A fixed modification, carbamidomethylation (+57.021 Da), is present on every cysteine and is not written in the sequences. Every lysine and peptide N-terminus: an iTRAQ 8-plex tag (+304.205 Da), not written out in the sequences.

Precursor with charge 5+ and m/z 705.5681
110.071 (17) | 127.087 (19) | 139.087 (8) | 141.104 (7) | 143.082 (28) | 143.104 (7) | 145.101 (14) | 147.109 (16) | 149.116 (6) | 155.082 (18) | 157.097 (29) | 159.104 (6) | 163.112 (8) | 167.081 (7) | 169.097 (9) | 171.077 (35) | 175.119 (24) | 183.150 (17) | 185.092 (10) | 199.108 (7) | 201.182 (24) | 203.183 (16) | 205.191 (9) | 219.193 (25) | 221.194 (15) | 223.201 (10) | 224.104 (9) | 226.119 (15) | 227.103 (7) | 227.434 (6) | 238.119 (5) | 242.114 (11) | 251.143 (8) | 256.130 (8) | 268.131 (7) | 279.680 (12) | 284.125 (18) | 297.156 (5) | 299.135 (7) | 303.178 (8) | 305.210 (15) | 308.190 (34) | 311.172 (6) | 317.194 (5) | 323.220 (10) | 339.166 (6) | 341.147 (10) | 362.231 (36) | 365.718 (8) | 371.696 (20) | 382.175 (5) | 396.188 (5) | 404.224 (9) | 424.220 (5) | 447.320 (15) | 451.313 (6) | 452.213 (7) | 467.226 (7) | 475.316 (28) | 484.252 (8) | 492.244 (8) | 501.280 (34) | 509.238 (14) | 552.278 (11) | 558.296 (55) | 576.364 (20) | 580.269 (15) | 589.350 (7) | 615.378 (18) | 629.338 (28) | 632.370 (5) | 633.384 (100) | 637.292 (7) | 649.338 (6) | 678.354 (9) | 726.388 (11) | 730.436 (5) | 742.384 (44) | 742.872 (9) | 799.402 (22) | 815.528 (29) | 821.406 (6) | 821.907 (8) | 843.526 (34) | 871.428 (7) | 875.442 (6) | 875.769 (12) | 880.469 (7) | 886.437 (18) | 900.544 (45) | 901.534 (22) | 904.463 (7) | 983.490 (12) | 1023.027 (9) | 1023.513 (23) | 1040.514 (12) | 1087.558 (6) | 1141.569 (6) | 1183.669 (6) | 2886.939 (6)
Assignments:
175.119  y1 +R
303.178  y3 +GA
404.224  y4 +T
501.280  y5 +P
251.143  y5(2+)
558.296  y6 +G
629.338  y7 +A
742.384  y8 +P[+15.9949]
371.696  y8(2+)
799.402  y9 +G
886.437  y10 +S
983.490  y11 +P
492.244  y11(2+)
1040.514  y12 +G
1141.569  y13 +T
880.469  y16(2+) +KGE
1023.027  y19(2+) +P[+15.9949]GD
875.442  y26(3+)
362.231  b1 +G
475.316  b2 +L
576.364  b3 +T
633.384  b4 +G
730.436  b5 +P
843.526  b6 +I
900.544  b7 +G
1183.669  b10 +P[+15.9949]P[+15.9949]G
484.252  y5-NH3
615.378  b4-H2O
447.320  a2
815.528  a6
127.087  int. GP-CO
141.104  int. PA-CO
143.082  int. GP[+15.9949]-CO
155.082  int. GP
157.097  int. AP[+15.9949]-CO
169.097  int. PA
171.077  int. GP[+15.9949]
185.092  int. AP[+15.9949]
199.108  int. PT
226.119  int. GPA
227.103  int. P[+15.9949]P[+15.9949]
238.119  int. TGP-H2O
242.114  int. GAP[+15.9949]
256.130  int. TGP
268.131  int. P[+15.9949]GP
284.125  int. GP[+15.9949]P[+15.9949]
297.156  int. PAGA
299.135  int. GAP[+15.9949]G
339.166  int. P[+15.9949]GPA
341.147  int. GP[+15.9949]P[+15.9949]G
396.188  int. P[+15.9949]GPAG
452.213  int. P[+15.9949]P[+15.9949]GPA
467.226  int. P[+15.9949]GPAGA
509.238  int. P[+15.9949]P[+15.9949]GPAG
904.463  int. P[+15.9949]GDKGE
305.210  intact tag
875.769  y26(3+) M+1
Candidate: GLTGPIGP[+15.9949]P[+15.9949]GPAGAP[+15.9949]GDKGETGPSGP[+15.9949]AGPTGAR, probability 60%; else GLTGPIGPP[+15.9949]GP[+15.9949]AGAP[+15.9949]GDKGETGPSGP[+15.9949]AGPTGAR, probability 10%; else something unlisted, probability 30%

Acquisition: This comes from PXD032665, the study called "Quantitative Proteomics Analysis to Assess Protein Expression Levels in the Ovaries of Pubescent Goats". The origin of the sample is Capra hircus. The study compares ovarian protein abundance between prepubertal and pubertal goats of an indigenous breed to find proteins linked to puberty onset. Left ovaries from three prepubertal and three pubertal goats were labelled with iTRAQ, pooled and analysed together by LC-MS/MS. Recorded for this sample: strain: Anhui white goat; material: ovary; itraq mix: prepubertal and pubertal ovaries. Protease for the digest: trypsin. Instrument: Q Exactive HF.